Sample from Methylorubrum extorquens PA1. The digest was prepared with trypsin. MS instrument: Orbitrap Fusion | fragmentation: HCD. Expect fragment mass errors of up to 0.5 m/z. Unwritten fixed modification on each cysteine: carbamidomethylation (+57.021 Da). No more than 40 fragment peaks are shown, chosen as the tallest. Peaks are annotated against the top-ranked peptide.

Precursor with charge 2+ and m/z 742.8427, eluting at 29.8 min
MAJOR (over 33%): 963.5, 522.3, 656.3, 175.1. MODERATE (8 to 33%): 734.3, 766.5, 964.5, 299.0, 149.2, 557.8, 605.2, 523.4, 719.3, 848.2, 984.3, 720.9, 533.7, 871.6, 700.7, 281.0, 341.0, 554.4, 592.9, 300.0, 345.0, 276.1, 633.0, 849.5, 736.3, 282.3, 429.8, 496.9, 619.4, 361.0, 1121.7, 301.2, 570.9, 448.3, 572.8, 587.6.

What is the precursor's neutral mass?
Evaluating 2 × (m/z − 1.00728) gives 1483.671 Da.

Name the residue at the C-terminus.
R = arginine.

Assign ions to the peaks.
* 175.1 = y1
* 522.3 = y4
* 766.5 = y6
* 448.3 = b5
* 719.3 = b7
* 848.2 = b8
* 963.5 = b9
* 656.3 = b12^2
* 619.4 = y5-18
* 276.1 = b3 or y2
* 605.2 = y10^2 or b11^2
* 734.3 = parent-18^2
* 523.4 = y4 isotope
* 964.5 = b9 isotope

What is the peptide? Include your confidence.
SGMATRDEDFVTR
ID confidence: high

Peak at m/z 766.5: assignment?
Ion y6 is the peak at m/z 766.5: the last 6 residues (EDFVTR), charge 1+.

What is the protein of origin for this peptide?
DNA gyrase subunit A (gyrA, A0A1P8QMZ6), residues 570 to 582.